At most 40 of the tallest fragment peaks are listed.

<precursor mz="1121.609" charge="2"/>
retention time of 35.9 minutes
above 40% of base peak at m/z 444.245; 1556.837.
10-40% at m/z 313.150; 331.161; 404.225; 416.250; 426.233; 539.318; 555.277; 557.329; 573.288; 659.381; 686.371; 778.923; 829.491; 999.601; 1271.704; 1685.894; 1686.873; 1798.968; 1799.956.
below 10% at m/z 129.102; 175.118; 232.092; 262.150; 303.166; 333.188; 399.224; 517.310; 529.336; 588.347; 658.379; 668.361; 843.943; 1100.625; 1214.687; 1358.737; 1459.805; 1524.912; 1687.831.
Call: SGSVIIEPTSGNTGIGLAAIAASR
ID confidence: high, 99%
Next best: none in contention
Elemental formula: C95H164N28O34
Bond coverage: 17 of 23
Neutral mass: 2241.203 Da
Residues the ladder does not order: S1-S3, P8-T9, N12-T13, G14-I15, G16-L17
Annotation: 175.118 y1, 232.092 b3, 262.150 y2, 303.166 a4, 313.150 b4-H2O, 331.161 b4, 333.188 y3, 404.225 y4, 416.250 a5, 426.233 b5-H2O, 444.245 b5, 517.310 y5, 529.336 a6, 539.318 b6-H2O, 557.329 b6, 588.347 y6, 658.379 a7, 659.381 y7, 668.361 b7-H2O, 686.371 b7, 778.923 y17^2+, 829.491 y9, 999.601 y11, 1214.687 y13, 1271.704 y14, 1358.737 y15, 1556.837 y17, 1685.894 y18, 1798.968 y19

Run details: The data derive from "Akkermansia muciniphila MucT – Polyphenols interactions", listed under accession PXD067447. Sampled organism(s): Akkermansia muciniphila ATCC BAA-835. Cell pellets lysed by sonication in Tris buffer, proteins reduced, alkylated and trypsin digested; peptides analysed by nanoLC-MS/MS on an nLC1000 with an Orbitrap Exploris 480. Sample details: strain: MucT (ATCC BAA-835); material: cells; medium: basal medium; treatment: vehicle control; time: 21 h. Proteins were subjected to digestion with trypsin. The peptide ions were fragmented by HCD; the mass spectrometer was Orbitrap Exploris 480.